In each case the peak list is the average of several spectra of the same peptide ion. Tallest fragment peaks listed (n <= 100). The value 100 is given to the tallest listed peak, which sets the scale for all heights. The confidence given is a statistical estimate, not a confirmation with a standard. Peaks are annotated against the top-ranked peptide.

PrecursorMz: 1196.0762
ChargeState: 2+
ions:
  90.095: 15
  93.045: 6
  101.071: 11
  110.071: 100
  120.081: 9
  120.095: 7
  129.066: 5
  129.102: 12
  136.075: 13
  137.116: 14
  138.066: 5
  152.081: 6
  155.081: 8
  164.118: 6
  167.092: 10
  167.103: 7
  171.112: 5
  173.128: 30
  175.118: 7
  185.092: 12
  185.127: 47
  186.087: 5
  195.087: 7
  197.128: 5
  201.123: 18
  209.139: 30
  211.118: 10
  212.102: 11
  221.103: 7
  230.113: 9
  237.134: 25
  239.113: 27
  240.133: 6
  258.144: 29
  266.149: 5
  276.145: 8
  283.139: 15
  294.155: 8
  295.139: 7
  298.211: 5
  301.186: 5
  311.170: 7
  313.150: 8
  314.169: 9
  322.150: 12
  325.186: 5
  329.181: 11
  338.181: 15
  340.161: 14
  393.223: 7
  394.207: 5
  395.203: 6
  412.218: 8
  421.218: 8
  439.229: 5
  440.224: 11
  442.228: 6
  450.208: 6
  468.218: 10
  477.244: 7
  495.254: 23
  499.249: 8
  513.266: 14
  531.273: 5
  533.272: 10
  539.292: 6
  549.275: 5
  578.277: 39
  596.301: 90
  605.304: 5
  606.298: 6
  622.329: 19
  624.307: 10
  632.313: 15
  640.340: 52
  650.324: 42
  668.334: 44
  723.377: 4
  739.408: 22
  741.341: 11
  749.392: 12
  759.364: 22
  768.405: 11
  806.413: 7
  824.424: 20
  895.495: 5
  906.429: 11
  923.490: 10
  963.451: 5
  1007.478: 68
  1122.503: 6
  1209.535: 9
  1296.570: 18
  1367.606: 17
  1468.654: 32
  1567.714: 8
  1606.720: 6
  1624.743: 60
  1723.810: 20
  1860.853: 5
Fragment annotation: [(185.13, "y1 +R[Label:13C(6)15N(4)]"), (314.17, "y2 +E"), (442.23, "y3 +Q"), (499.25, "y4 +G"), (596.30, "y5 +P"), (759.36, "y6 +Y"), (906.43, "y7 +F"), (1007.48, "y8 +T"), (1122.50, "y9 +D"), (1209.54, "y10 +S"), (1296.57, "y11 +S"), (1367.61, "y12 +A"), (1468.65, "y13 +T"), (1567.71, "y14 +V"), (1624.74, "y15 +G"), (1723.81, "y16 +V"), (201.12, "b2 +SI"), (258.14, "b3 +G"), (329.18, "b4 +A"), (531.27, "b6 +TT"), (668.33, "b7 +H"), (824.42, "b9 +VG"), (923.49, "b10 +V"), (1606.72, "y15-H2O"), (240.13, "b3-H2O"), (311.17, "b4-H2O"), (412.22, "b5-H2O"), (513.27, "b6-H2O"), (650.32, "b7-H2O"), (749.39, "b8-H2O"), (806.41, "b9-H2O"), (539.29, "b12-H2O++"), (173.13, "a2"), (301.19, "a4"), (640.34, "a7"), (895.50, "a10"), (129.07, "int GA"), (155.08, "int PG"), (171.11, "int IG"), (186.09, "int GQ"), (209.14, "int HV-CO"), (211.12, "int TH-CO"), (212.10, "int GAT-H2O"), (221.10, "int TH-H2O"), (230.11, "int GAT"), (237.13, "int HV"), (239.11, "int TH"), (283.14, "int PGQ"), (294.16, "int HVG"), (322.15, "int TTH-H2O"), (338.18, "int THV"), (340.16, "int TTH"), (393.22, "int HVGV"), (395.20, "int THVG"), (439.23, "int TTHV"), (101.07, "imm. Q"), (110.07, "imm. H"), (120.08, "imm. F"), (136.08, "imm. Y")]
Match: SIGATTHVGVTASSDTFYPGQER[Label:13C(6)15N(4)]
Est. probability: 99%
Modified residues: a heavy SILAC label on R23 | Theoretical neutral mass: 2390.1378 Da | Matched intensity: 74% | Order not fixed by the main ion series: S1-I2

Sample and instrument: Sample source (organism): Escherichia coli. The method of fragmentation was HCD.